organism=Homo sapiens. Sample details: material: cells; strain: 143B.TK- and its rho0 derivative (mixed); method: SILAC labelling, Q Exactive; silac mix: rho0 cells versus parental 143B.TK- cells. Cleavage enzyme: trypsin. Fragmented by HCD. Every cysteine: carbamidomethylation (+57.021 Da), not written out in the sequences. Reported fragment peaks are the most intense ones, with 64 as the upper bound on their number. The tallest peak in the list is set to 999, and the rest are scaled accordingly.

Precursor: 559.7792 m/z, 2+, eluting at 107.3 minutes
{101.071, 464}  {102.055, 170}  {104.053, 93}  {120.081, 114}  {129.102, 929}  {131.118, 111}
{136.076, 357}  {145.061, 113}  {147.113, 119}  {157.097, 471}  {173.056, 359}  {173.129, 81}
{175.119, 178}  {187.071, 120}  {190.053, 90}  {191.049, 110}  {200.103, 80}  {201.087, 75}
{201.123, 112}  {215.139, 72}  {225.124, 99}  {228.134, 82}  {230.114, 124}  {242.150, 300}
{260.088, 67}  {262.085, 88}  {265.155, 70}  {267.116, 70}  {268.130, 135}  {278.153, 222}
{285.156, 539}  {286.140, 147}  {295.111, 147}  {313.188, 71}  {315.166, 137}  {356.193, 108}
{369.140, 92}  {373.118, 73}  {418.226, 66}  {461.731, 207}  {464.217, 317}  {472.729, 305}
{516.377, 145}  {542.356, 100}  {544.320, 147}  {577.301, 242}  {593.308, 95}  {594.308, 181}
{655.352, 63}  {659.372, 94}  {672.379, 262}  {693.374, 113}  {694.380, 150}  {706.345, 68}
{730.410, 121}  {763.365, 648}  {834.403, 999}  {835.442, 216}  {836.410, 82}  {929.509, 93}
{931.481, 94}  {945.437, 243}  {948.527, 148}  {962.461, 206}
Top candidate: [+43.0058]-IQAGEIGEMK (99%)
PTMs: carbamylation on the N-terminus
Formula: C46H79N13O17S
Monoisotopic mass: 1117.5438 Da
Intensity explained: 53%
Bond coverage: 8 of 9
Species: Homo sapiens
Measured neutral mass: 1117.544 Da
Peaks accounted for: [(101.071, "imm(Q)"), (102.055, "imm(E)"), (104.053, "imm(M)"), (129.102, "a1+"), (147.113, "y1+"), (157.097, "b1+"), (187.071, "internal-GE"), (200.103, "internal-QA"), (268.130, "b2-NH3+"), (278.153, "y2+"), (285.156, "b2+"), (356.193, "b3+"), (464.217, "y4+"), (472.729, "y9-H2O++"), (577.301, "y5+"), (706.345, "y6+"), (763.365, "y7+"), (834.403, "y8+"), (945.437, "y9-NH3+"), (962.461, "y9+")]